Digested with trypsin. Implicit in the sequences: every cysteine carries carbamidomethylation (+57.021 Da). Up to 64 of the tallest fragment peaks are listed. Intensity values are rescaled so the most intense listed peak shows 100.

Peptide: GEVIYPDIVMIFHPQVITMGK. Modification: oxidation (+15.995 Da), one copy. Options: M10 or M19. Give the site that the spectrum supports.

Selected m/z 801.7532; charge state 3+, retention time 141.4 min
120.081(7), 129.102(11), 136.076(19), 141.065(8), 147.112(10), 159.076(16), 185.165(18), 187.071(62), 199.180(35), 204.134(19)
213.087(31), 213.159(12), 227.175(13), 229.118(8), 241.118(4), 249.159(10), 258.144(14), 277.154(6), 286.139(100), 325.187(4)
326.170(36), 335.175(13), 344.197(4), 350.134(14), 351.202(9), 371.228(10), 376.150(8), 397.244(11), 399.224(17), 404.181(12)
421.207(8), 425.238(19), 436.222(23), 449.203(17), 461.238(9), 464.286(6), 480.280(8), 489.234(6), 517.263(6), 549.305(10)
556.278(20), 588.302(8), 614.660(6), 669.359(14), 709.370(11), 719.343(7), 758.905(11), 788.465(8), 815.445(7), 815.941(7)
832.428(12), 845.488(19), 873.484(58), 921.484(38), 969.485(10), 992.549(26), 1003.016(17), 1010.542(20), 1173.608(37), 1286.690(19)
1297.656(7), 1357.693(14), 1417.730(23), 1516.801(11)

The modification resides on M10; written in full, GEVIYPDIVM(ox)IFHPQVITMGK. There is a fit between y4 at 436.222, y8 at 873.484 and y9 at 1010.542 and M10, and none between y4 at 436.222, y8 at 873.484 and y9 at 1010.542 and M19.

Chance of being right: 98%
Interpreted peaks: 120.081 [Imm-F], 129.102 [y1-18], 136.076 [Imm-Y], 147.112 [y1], 159.076 [a2], 185.165 [int VI-28], 187.071 [b2], 204.134 [y2], 213.087 [int PD], 213.159 [int VI], 229.118 [int EV], 249.159 [int IY-28], 258.144 [a3], 277.154 [int IY], 286.139 [b3], 325.187 [int PQV], 326.170 [int PDI], 335.175 [y3], 371.228 [a4], 376.150 [int YPD], 399.224 [b4], 425.238 [int PDIV], 436.222 [y4], 489.234 [int IYPD], 549.305 [y5], 709.370 [y12(2+)], 758.905 [y13(2+)], 815.445 [y14(2+)], 815.941 [y14(2+) isotope], 873.484 [y8], 921.484 [y16(2+)], 1003.016 [y17(2+)], 1010.542 [y9], 1173.608 [y20(2+)], 1417.730 [y12], 1516.801 [y13]